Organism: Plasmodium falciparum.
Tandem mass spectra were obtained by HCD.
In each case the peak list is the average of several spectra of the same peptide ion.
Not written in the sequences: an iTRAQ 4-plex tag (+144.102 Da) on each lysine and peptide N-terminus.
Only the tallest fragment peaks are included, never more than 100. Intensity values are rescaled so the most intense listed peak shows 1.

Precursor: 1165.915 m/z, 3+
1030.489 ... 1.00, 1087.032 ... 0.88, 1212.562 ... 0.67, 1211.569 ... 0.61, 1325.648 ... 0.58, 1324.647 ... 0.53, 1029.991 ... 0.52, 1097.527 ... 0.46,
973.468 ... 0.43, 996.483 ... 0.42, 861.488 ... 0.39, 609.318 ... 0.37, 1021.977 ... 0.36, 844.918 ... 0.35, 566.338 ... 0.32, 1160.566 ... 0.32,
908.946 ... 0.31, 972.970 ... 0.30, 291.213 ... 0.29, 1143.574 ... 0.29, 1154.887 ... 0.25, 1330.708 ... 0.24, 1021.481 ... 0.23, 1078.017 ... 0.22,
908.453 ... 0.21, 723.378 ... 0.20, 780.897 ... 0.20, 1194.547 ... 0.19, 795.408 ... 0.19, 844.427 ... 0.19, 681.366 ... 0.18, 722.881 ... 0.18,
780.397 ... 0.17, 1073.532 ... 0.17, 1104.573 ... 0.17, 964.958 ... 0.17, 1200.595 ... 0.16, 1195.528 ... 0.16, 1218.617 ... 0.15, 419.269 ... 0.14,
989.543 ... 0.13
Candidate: LKSEDQNNINNEQENILNTSNNDFQK - 99%
Calculated monoisotopic mass: 3494.7239 Da | Intensity explained: 78% | Backbone bonds with an ion: 18 of 25 | Residues the ladder does not order: L1-D5, N11-E12, S20-N21
Marked peaks: y1 = 291.213; y2 = 419.269; y3 = 566.338; b8²⁺ = 609.318; y4 = 681.366; b10²⁺ = 722.881; b10²⁺ isotope = 723.378; y5 = 795.408; b12²⁺ = 844.427; b12²⁺ isotope = 844.918; b5 = 861.488; b13²⁺ = 908.453; b13²⁺ isotope = 908.946; b14²⁺ = 972.970; b14²⁺ isotope = 973.468; b6 = 989.543; y7 = 996.483; b15-NH3²⁺ = 1021.481; b15-NH3²⁺ isotope = 1021.977; b15²⁺ = 1029.991; b15²⁺ isotope = 1030.489; b16-NH3²⁺ = 1078.017; y8 = 1097.527; y9-NH3 = 1194.547; b8-NH3 = 1200.595; y9 = 1211.569; y9 isotope = 1212.562; y10 = 1324.647; y10 isotope = 1325.648; b9 = 1330.708